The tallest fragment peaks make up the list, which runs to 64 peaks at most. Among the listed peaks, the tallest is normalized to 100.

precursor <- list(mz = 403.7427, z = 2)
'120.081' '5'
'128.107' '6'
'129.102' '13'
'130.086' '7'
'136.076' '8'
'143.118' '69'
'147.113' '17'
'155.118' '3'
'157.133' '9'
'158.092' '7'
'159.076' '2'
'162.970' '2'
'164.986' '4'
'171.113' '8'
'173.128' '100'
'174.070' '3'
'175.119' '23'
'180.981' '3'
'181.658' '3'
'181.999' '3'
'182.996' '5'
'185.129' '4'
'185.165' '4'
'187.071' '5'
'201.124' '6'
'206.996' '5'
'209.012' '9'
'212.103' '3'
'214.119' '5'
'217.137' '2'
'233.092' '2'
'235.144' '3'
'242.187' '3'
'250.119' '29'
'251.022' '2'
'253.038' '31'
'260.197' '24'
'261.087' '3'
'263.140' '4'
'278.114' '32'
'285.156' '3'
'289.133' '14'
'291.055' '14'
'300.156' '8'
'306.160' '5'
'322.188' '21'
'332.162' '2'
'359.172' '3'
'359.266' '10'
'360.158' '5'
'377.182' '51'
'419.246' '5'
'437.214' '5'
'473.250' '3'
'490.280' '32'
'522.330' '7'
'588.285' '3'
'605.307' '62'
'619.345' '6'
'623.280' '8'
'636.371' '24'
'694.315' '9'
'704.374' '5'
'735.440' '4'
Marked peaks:
143.118: a2
377.182: VNY internal
636.371: y5
260.197: y2
147.113: y1
129.102: y1-H2O
359.266: y3
171.113: b2
136.076: immonium Y
130.086: y1-NH3
522.330: y4
619.345: y5-NH3
735.440: y6
242.187: y2-H2O
285.156: b3
Peptide matches:
1. AVNYVIK: firm, 99%
Mods: none; Formula: C38H63N9O10; Calculated monoisotopic mass: 805.4698 Da; Error: +1.3 ppm; Intensity explained: 32%; Backbone bonds with an ion: 6 of 6; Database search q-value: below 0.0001; Protein's organism: Mycobacterium tuberculosis
Probably co-isolated: TVDALMR (2+, m/z 403.22): y1 175.119, b2 201.124, y2 306.160, y3 419.246, y4 490.280, y5 605.307, y6 704.374

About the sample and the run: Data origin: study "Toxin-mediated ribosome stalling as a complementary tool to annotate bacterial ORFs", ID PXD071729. Taxon: Mycobacterium tuberculosis H37Rv. Digestion of the proteins employed trypsin. The instrument used was Orbitrap Eclipse.